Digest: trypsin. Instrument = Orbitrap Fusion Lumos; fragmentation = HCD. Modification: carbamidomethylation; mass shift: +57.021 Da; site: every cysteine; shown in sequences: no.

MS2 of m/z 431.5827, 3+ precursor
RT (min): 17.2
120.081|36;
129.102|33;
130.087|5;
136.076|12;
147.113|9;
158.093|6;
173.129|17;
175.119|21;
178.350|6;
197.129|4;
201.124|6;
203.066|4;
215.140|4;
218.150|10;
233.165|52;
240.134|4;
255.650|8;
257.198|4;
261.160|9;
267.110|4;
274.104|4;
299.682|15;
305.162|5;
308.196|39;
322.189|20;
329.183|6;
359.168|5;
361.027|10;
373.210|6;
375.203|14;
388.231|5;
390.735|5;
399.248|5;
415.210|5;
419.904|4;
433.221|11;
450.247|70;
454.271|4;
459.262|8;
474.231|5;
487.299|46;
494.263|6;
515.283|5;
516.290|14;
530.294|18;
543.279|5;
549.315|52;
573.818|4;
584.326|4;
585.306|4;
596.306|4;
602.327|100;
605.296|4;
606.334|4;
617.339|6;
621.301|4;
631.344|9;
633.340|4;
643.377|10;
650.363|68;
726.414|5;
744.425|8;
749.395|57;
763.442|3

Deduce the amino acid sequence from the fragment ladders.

From precursor m/z 431.5827 and charge 3+, the neutral mass comes to 1291.726 Da.

The y series is read from the C-terminus and starts from water plus a proton (19.018):
y1 175.119: +156.101 = R
y2 322.189: +147.070 = F
y3 450.247: +128.058 = Q
y4 549.315: +99.068 = V
y5 650.363: +101.048 = T
y6 763.442: +113.079 = L/I
What remains between the final y ion and the whole peptide (MH+)? 529.29 = a gap, left open

The b series goes from the N-terminus, and its starting value is a proton (1.007):
b2 257.198: +256.191 = a mass that would fit K + K
b4 459.262: +202.064 = a gap (could be A + M, or D + S, in either order)
b5 530.294: +71.032 = A
b6 643.377: +113.083 = L/I
b7 744.425: +101.048 = T

What the steps support is <gap 256.191><gap 202.064>ALTVQFR; they leave the rest open. L = Leu or Ile.

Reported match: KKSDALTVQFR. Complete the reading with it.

Gap 256.191 -> KK (256.190)
Gap 202.064 -> SD (202.059)
Total: 1291.725 Da calculated, 1291.726 Da from the precursor.

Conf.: high, 99%
Fragment matches: 120.081 imm. F | 129.102 b2++ | 158.093 y1-NH3 | 173.129 internal-TV-CO | 175.119 y1 | 197.129 internal-LT-H2O | 201.124 internal-TV | 203.066 internal-SD | 215.140 internal-LT | 257.198 b2 | 274.104 internal-SDA | 305.162 y2-NH3 | 322.189 y2 | 329.183 internal-TVQ | 375.203 internal-VQF | 433.221 y3-NH3 | 450.247 y3 | 459.262 b4 | 530.294 b5 | 549.315 y4 | 573.818 y10-H2O++ | 633.340 y5-NH3 | 643.377 b6 | 650.363 y5 | 726.414 b7-H2O | 744.425 b7 | 763.442 y6